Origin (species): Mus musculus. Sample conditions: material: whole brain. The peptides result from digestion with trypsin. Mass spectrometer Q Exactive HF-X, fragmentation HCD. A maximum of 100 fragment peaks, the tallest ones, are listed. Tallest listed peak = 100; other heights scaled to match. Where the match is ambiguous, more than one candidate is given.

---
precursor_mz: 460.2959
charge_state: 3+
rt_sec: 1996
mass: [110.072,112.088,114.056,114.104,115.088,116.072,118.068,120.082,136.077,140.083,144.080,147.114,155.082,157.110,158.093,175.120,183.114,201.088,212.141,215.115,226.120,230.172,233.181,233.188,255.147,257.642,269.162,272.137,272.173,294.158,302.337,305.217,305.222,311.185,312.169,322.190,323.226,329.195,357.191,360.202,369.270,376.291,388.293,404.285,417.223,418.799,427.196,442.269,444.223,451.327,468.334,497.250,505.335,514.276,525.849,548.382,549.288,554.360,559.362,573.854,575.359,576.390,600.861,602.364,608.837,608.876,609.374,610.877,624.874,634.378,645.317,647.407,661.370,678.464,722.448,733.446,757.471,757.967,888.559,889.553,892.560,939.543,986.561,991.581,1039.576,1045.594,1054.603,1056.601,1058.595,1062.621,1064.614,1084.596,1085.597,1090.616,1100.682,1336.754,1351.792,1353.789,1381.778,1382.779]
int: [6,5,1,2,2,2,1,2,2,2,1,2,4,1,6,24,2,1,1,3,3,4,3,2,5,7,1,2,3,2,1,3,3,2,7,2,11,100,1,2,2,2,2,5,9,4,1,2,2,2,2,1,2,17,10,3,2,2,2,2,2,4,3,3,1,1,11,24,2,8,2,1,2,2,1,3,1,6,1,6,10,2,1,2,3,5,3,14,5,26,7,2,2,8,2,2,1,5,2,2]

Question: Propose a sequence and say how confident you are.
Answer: (+304.21)-VK(+304.21)VDGPR, probability 0.99

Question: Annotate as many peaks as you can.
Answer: 112.088 [Imm-R-17]; 157.110 [y(1)-18]; 158.093 [y(1)-17]; 175.120 [y(1)]; 255.147 [y(2)-17]; 272.173 [y(2)]; 305.217 [cleaved tag]; 311.185 [y(3)-18]; 312.169 [y(3)-17]; 329.195 [y(3)]; 376.291 [a(1)]; 404.285 [b(1)]; 418.799 [b(2)(2+)]; 427.196 [y(4)-17]; 444.223 [y(4)]; 468.334 [b(3)(2+)]; 525.849 [b(4)(2+)]; 554.360 [b(5)(2+)]; 647.407 [int(K(+304.21)VD)]

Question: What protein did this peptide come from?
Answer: Serine/arginine-rich splicing factor 1 (Srsf1, Q6PDM2), residues 192 to 198.

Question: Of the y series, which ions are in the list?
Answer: y1, y2, y3 and y4.

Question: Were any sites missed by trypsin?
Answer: The chain stayed uncut after K2, which makes 1.